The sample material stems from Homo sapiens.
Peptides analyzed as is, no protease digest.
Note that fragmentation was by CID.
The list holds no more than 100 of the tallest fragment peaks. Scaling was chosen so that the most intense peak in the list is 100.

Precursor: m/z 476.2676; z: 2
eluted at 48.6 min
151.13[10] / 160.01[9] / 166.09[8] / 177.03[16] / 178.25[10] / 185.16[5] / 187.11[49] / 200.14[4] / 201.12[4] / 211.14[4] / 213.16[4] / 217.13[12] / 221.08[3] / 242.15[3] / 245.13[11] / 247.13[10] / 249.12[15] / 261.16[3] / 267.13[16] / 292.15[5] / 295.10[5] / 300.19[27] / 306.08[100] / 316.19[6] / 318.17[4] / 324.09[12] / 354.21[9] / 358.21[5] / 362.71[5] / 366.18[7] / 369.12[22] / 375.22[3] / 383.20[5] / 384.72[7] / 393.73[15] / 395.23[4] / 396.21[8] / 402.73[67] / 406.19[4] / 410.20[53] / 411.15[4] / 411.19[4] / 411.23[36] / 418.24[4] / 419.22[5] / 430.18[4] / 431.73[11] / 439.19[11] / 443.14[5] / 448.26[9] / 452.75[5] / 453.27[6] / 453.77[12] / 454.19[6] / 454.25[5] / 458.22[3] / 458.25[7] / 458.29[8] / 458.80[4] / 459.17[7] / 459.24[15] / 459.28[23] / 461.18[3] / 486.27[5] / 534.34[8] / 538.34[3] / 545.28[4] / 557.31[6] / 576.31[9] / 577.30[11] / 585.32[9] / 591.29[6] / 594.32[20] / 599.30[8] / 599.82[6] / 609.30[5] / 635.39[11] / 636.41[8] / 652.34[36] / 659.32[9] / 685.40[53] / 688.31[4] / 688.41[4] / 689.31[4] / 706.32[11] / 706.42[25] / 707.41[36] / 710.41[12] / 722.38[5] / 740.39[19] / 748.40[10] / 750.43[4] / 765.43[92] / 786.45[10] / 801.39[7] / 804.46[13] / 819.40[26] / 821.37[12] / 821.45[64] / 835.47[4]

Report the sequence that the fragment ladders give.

Converting the precursor at m/z 476.2676 (2+) to neutral mass gives 950.521 Da.

With water plus a proton (19.018) as the starting point, the y ladder from the C-terminus reads:
y1 166.09: +147.07 = F
y2 267.13: +101.04 = T
y3 395.23: +128.10 = K
y5 594.32: +199.09 = a gap that fits A + Q (order open)
y6 707.41: +113.09 = L/I
y7 804.46: +97.05 = P
Difference between MH+ and the last y ion: 147.07 = F

Start at 1.007 (a proton) and follow the b series from the N-terminus:
b2 245.13: +244.12 = a gap that fits F + P, or L/I + M (order open)
b3 358.21: +113.08 = L/I
b4 486.27: +128.06 = Q
b5 557.31: +71.04 = A
b6 685.40: +128.09 = K
b7 786.45: +101.05 = T
Step from the final b ion to the whole peptide (MH+ - H2O): 147.07 = F

The peptide FPIQAKTF is the match, with a theoretical mass of 950.523 Da. The ladders do not distinguish L from I.

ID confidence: secure
Peak annotations:
ion	m/z
y7^2+	402.73
b6	685.40
y6	707.41
y5	594.32
y2	267.13
b7^2+	393.73
y2-H2O	249.12
y7	804.46
a2	217.13
b2	245.13
y5-NH3	577.30
b7	786.45
y4-H2O	448.26
y6^2+	354.21
y5-H2O	576.31
y1	166.09
b7-H2O^2+	384.72
b5	557.31
b4	486.27
b3	358.21
y3	395.23
internal-PIQAK	538.34
Likely interfering peptide: EHVPGADIL, charge 2, m/z 475.75; its peaks: b3 366.18, y6 585.32, b6 591.29, b7 706.32, b8 819.40, y8 821.45